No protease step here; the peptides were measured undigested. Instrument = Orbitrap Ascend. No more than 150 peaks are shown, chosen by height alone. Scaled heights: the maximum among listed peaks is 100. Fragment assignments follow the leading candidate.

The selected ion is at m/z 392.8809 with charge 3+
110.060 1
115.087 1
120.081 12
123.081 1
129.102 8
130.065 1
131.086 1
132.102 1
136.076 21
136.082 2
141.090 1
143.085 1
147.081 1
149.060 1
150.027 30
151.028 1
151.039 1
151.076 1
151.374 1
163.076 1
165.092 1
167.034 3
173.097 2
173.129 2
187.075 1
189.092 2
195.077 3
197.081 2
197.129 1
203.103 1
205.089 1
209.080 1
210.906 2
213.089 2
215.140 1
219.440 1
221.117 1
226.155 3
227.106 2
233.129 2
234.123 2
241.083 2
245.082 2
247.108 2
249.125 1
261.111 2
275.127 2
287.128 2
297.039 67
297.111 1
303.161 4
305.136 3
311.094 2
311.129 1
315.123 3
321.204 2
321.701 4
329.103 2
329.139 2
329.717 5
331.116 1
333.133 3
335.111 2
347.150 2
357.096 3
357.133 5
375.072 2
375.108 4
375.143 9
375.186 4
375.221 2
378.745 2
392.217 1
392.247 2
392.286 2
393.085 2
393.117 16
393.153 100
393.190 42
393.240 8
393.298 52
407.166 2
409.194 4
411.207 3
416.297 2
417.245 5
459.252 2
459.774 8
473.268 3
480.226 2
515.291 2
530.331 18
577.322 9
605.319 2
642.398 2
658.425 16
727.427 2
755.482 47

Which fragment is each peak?
y1+ 132.10 | y3+ 417.25 | y4+ 530.33 | y5+ 658.43 | y5++ 329.72 | y6+ 755.48 | y7++ 459.77 | y5-NH3++ 321.20 | y8-H2O++ 515.29 | b2-H2O+ 241.08 | imm(Y) 136.08

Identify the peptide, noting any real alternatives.
EEYPKLREL (99%)

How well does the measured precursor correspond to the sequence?
The theoretical value, m/z 392.8802, yields a relative error of +1.9 ppm.

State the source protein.
N(6)-adenosine-methyltransferase non-catalytic subunit METTL14 (METTL14, Q9HCE5), residues 144 to 152.

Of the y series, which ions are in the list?
y1, y3, y4, y5, y6 and y7.

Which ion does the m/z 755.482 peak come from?
The ion y6+ gives the peak at m/z 755.482; it corresponds to the last 6 residues (PKLREL), charge 1+.